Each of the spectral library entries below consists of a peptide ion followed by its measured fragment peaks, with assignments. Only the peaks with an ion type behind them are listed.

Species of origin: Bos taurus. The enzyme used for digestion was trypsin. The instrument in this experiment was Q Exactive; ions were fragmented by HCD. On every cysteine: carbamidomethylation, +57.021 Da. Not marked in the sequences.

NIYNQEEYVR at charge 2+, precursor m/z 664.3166
- 175.119	17 y1
- 200.139	100 a2
- 228.134	31 b2
- 274.187	5 y2
- 391.200	7 b3
- 566.294	8 y4
- 695.335	13 y5
- 823.397	15 y6
- 920.411	6 y7-NH3
- 937.439	35 y7
- 1083.477	7 y8-NH3
- 1100.501	87 y8
Probability correct: 99%

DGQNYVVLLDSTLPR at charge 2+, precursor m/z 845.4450
- 175.119	10 y1
- 272.172	28 y2
- 415.157	11 b4
- 561.195	14 b5-NH3
- 573.336	30 y5
- 578.219	27 b5
- 660.261	15 b6-NH3
- 677.287	11 b6
- 688.363	31 y6
- 801.446	45 y7
- 914.530	68 y8
- 1013.598	100 y9
- 1275.723	23 y11
- 1389.770	14 y12
Probability correct: 99%

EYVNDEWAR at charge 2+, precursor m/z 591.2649
- 175.119	24 y1
- 246.154	17 y2
- 265.118	68 a2
- 275.101	12 b2-H2O
- 293.112	25 b2
- 432.236	24 y3
- 543.264	9 y4-H2O
- 561.278	31 y4
- 676.296	35 y5
- 773.314	18 y6-NH3
- 790.347	100 y6
- 889.418	67 y7
Probability correct: 99%

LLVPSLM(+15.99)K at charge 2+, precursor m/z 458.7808
- 147.113	26 y1
- 199.181	93 a2
- 227.176	100 b2
- 294.148	14 y2
- 296.164	18 y5++
- 407.237	8 y3
- 527.319	47 y5-CH4SO
- 591.318	98 y5
- 626.385	21 y6-CH4SO
- 690.392	42 y6
Probability correct: 98%